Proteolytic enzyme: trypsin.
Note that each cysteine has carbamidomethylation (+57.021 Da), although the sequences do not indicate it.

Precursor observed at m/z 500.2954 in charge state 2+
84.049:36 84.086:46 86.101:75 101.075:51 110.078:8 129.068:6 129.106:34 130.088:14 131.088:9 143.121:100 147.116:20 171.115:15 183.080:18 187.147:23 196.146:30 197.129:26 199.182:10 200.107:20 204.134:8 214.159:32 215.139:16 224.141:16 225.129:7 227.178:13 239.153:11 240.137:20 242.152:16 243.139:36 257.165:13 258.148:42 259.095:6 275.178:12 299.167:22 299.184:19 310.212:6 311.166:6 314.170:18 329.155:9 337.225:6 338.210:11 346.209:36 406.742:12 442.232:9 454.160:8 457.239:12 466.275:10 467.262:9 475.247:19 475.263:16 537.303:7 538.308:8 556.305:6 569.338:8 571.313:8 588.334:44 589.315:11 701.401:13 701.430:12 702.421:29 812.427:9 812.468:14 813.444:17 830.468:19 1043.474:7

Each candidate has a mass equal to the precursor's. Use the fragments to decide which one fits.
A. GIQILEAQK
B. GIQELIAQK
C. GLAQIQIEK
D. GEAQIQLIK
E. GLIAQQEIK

A
Ion matches (b and y): 6 for A, 4 for B, 2 for C, 0 for D and 1 for E.

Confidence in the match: 99%
Annotation:
m/z 346.209: y3 +AQK
m/z 475.247: y4 +E
m/z 588.334: y5 +L
m/z 701.430: y6 +I
m/z 171.115: b2 +GI
m/z 299.167: b3 +Q
m/z 130.088: y1-17
m/z 258.148: y2-17
m/z 457.239: y4-18
m/z 571.313: y5-17